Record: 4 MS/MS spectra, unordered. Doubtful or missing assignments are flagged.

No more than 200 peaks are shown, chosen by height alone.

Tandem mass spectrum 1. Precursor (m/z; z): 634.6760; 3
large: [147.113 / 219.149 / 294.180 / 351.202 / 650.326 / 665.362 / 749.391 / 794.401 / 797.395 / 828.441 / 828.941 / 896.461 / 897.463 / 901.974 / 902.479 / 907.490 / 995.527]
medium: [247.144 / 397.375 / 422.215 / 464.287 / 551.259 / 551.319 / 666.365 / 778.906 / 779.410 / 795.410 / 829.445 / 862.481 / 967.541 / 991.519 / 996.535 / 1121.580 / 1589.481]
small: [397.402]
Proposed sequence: VFVQH(+57.02)IDVLENSLGFK
Conf.: medium, 70%
Alternative assignments: none
Neutral mass: 1901.006 Da
Fragment matches:
219.149	a2
896.461	b7
351.202	y3
828.441	y14^2+
794.401	y7
902.479	y15^2+ isotope
828.941	y14^2+ isotope
897.463	b7 isotope
901.974	y15^2+
665.362	y6
147.113	y1
907.490	y8
294.180	y2
995.527	b8
422.215	internal-VQH(+57.02)
996.535	b8 isotope
551.319	y5
778.906	y13^2+
464.287	y4
1121.580	y10
247.144	b2
551.259	internal-QH(+57.02)ID
779.410	y13^2+ isotope
967.541	a8
795.410	y7 isotope
666.365	y6 isotope
829.445	y14^2+ 2nd isotope

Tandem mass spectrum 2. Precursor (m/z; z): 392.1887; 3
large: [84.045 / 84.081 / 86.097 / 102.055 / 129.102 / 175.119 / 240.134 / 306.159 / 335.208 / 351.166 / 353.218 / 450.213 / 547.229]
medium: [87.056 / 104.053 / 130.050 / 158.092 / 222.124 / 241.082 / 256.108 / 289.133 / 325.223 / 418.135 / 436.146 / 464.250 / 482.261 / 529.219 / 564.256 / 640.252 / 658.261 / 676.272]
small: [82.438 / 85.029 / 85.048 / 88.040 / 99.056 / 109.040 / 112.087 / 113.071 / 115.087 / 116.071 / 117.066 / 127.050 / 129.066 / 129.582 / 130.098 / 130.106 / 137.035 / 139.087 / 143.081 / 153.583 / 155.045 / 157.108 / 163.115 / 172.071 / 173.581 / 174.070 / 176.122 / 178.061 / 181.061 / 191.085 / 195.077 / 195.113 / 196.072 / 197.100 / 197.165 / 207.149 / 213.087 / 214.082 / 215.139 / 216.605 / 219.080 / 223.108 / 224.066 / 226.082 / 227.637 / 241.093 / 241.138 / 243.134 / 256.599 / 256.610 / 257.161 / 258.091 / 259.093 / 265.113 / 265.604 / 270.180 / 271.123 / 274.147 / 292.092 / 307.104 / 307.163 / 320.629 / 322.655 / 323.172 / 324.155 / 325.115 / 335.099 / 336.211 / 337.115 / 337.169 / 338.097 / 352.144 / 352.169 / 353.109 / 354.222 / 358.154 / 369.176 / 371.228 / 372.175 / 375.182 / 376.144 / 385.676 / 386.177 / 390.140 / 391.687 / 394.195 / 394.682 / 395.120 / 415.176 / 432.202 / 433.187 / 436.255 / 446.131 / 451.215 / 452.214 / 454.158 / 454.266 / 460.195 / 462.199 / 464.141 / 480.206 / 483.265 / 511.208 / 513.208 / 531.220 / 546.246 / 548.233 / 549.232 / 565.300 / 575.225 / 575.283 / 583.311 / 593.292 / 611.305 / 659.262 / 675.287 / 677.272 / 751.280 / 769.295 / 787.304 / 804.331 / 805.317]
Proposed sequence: E(-18.01)KIEENGSMR
Conf.: fairly high, 85%
Alternative assignments: none
Modified residues: dehydration on E1
Explained intensity: 65%
Neutral mass: 1173.544 Da
Order not fixed by the main ion series: E1-K2
Fragment matches:
306.159	y2
84.045	a1
240.134	b2
353.218	b3
175.119	y1
450.213	y4
102.055	imm. E
335.208	b3-18
86.097	imm. L/I
547.229	y5-17
84.081	imm. K-17
222.124	b2-18
104.053	imm. M
87.056	imm. N
482.261	b4
241.082	internal-EE-18
289.133	y2-17
325.223	a3
158.092	y1-17
464.250	b4-18
564.256	y5
676.272	y6-17
432.202	y4-18
451.215	y4 isotope
215.139	internal-IE-28
243.134	internal-IE
336.211	b3-18 isotope
307.163	y2 isotope
354.222	b3 isotope
611.305	b5
112.087	imm. R-17
454.266	a4
375.182	y3-18
593.292	b5-18
191.085	internal-SM-28
675.287	y6-18
197.100	y3^2+
548.233	y5-17 isotope
546.246	y5-18
241.138	b2 isotope
216.605	y4-18^2+
804.331	y7-18
223.108	b2-17
433.187	y4-17
452.214	y4 2nd isotope
176.122	y1 isotope
157.108	y1-18
219.080	internal-SM
549.232	y5-17 2nd isotope
805.317	y7-17
583.311	a5
483.265	b4 isotope
259.093	internal-EE
153.583	y2^2+
85.048	a1 isotope
677.272	y6-17 isotope
172.071	internal-NG
371.228	internal-KIE
372.175	internal-IEE

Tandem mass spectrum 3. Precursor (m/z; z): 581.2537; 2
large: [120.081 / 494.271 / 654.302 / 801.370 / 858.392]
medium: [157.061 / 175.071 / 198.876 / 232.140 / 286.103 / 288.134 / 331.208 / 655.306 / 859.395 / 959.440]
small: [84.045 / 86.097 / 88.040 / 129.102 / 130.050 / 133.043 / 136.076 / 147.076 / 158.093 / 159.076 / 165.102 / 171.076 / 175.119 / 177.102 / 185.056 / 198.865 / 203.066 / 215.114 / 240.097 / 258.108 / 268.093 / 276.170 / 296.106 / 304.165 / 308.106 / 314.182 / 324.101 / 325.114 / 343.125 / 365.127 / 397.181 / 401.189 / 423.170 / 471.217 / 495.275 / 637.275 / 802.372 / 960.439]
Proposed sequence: DSTGFC(+57.02)YVGR
Conf.: high, 99%
Alternative assignments: none
Modified residues: carbamidomethylation on C6
Explained intensity: 83%
Species: Rattus norvegicus
Neutral mass: 1160.493 Da
Cleavage: one end was not made by the enzyme
Order not fixed by the main ion series: D1-S2
Fragment matches:
654.302	y5
858.392	y7
494.271	y4
120.081	imm. F
801.370	y6
232.140	y2
859.395	y7 isotope
959.440	y8
175.071	a2
655.306	y5 isotope
331.208	y3
286.103	b3-18
203.066	b2
175.119	y1
802.372	y6 isotope
133.043	imm. C(cam)
185.056	b2-18
324.101	internal-C(+57.02)Y
296.106	internal-C(+57.02)Y-28
960.439	y8 isotope
343.125	b4-18
495.275	y4 isotope
471.217	y8-18^2+
637.275	y5-17
159.076	internal-TG
365.127	internal-GFC(+57.02)
88.040	a1
215.114	y2-17
308.106	internal-FC(+57.02)
314.182	y3-17
136.076	imm. Y
158.093	y1-17
423.170	internal-C(+57.02)YV
401.189	y6^2+

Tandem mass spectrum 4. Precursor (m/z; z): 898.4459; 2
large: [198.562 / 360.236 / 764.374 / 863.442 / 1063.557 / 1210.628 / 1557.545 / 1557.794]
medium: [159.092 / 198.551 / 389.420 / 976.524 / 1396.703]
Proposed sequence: LNGDWFSIVMASDK(+57.02)R
Conf.: medium, 70%
Alternative assignments: none
Neutral mass: 1794.877 Da
Fragment matches:
1063.557	y9
863.442	y7
360.236	y2
1210.628	y10
764.374	y6
1396.703	y11
159.092	imm. W
976.524	y8

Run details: Biological source: Rattus norvegicus. Scent marks, urine or clitoral gland extracts diluted in 25 mM ammonium bicarbonate, in-solution trypsin digestion; nanoLC C18 (50 cm) 3-40% acetonitrile gradient, Q Exactive or Q Exactive HF, DDA top-10 HCD, label-free quantification. Protease for the digest: trypsin.